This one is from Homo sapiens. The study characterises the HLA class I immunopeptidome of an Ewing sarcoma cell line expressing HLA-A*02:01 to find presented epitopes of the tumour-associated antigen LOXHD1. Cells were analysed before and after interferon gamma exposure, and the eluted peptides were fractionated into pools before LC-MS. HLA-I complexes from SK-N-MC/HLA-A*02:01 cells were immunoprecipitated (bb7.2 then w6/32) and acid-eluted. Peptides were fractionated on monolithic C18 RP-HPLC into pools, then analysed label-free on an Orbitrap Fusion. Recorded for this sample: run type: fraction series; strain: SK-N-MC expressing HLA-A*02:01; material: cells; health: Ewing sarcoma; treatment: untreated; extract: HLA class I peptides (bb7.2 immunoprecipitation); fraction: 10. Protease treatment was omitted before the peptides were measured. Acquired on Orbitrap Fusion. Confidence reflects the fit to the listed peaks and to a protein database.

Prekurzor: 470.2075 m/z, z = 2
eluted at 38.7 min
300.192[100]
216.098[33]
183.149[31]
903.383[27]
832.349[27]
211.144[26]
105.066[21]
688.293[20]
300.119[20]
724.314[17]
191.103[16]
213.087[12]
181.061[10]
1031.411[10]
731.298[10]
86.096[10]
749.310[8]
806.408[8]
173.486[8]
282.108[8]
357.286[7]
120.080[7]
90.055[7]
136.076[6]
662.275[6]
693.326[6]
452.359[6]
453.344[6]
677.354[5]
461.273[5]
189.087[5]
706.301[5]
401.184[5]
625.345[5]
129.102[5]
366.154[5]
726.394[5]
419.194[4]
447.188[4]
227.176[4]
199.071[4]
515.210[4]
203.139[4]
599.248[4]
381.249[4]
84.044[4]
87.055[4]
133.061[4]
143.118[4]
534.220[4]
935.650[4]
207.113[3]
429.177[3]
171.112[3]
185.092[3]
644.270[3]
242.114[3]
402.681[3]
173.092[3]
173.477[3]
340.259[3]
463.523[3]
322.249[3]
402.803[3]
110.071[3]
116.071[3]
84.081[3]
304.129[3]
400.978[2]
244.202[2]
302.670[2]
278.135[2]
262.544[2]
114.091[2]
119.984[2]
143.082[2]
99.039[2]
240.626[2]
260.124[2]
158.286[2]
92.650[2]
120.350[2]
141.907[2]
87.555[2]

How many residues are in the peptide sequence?
The peptide has 9 residues.

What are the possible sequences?
SQPDSFSTA - 99%

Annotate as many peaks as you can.
84.044 Q-NH3 immonium, 90.055 y1, 120.080 F immonium, 173.092 y2-H2O, 191.103 y2, 199.071 b2-NH3, 216.098 b2, 260.124 y3-H2O, 278.135 y3, 282.108 int(PDS-H2O), 300.119 int(PDS), 447.188 int(PDSF), 515.210 b5, 534.220 int(PDSFS), 644.270 b6-H2O, 662.275 b6, 706.301 y7-H2O, 724.314 y7, 731.298 b7-H2O, 749.310 b7, 832.349 b8-H2O

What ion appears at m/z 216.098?
Ion b2 is the peak at m/z 216.098: the first 2 residues (SQ), charge 1+.

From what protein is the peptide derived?
Rho guanine nucleotide exchange factor 10 (ARHGEF10, O15013), residues 911 to 919.